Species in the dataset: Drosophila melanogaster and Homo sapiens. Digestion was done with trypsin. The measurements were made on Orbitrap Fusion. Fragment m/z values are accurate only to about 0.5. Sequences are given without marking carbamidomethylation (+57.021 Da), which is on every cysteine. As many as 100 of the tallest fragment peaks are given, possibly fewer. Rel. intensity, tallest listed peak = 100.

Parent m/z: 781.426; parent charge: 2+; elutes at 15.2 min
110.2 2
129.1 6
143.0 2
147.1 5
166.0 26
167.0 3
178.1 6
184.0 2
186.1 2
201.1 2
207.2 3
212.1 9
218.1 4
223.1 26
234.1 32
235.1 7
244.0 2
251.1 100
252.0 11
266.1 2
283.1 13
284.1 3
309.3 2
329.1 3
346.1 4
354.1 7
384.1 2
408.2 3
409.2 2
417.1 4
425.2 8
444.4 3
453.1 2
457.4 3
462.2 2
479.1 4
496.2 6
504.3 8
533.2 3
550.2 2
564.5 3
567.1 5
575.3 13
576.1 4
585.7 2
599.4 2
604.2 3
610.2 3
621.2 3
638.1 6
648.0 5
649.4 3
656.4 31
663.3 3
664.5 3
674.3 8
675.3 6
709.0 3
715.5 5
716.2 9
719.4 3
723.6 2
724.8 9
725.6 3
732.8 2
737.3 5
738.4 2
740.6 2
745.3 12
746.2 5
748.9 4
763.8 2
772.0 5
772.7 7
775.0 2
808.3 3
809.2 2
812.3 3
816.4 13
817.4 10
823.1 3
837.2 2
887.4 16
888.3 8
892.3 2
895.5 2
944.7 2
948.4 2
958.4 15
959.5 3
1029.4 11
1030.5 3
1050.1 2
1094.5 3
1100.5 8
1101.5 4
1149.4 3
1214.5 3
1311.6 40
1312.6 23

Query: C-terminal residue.
Lysine, K.

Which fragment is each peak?
- 147.1: y1
- 218.1: y2
- 346.1: y3
- 417.1: y4
- 504.3: y5
- 575.3: y6
- 674.3: y7
- 745.3: y8
- 816.4: y9
- 887.4: y10
- 958.4: y11
- 1029.4: y12
- 1100.5: y13
- 1214.5: y14
- 1311.6: y15
- 656.4: y15^2+
- 724.8: y16^2+
- 251.1: b2
- 462.2: b4
- 533.2: b5
- 604.2: b6
- 817.4: b9
- 129.1: y1-H2O
- 201.1: y2-NH3
- 329.1: y3-NH3
- 223.1: a2
- 576.1: y6 13C
- 1101.5: y13 13C
- 1312.6: y15 13C

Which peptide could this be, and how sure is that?
LHPNAAAAAAVASAQAK
Est. probability: 0.99

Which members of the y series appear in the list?
y1, y2, y3, y4, y5, y6, y7, y8, y9, y10, y11, y12, y13, y14, y15 and y16.

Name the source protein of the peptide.
Homeotic protein female sterile (fs(1)h, P13709, Drosophila melanogaster), residues 1611 to 1627.

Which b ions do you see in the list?
b2, b4, b5, b6 and b9.